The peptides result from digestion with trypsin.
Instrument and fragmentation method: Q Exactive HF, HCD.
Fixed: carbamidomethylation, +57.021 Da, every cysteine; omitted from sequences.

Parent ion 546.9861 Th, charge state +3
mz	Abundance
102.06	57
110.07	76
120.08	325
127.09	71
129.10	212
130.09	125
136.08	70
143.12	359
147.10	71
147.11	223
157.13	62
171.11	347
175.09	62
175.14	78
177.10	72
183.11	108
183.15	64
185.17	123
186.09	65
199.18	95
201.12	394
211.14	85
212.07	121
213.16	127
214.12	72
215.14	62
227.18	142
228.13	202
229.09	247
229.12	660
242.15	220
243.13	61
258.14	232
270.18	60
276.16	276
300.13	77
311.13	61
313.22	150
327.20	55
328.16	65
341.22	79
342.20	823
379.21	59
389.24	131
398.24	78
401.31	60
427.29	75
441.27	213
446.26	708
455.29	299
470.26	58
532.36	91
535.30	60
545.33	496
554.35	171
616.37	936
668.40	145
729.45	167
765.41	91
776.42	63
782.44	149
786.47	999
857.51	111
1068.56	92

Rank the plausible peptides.
IDILVNNAGLAVGLEK - 0.99

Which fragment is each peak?
y1 147.11
y2 276.16
y3 389.24
y4 446.26
y5 545.33
y6 616.37
y7 729.45
y8 786.47
y9 857.51
b2 229.12
b3 342.20
b4 455.29
b5 554.35
b6 668.40
b7 782.44
y1-18 129.10
y1-17 130.09
y2-18 258.14
y11-17 1068.56
b7-17 765.41
a2 201.12
a4 427.29
int GL-28 143.12
int GL 171.11
int LV-28 185.17
int NA 186.09
int IL-28 199.18
int LV 213.16
int VN 214.12
int LE-28 215.14
int IL 227.18
int AVG 228.13
int NN 229.09
int AGL 242.15
int LE 243.13
int VGL 270.18
int NNA 300.13
int LVN 327.20
int VNN 328.16
int GLAV 341.22
int DILV 441.27
immonium E 102.06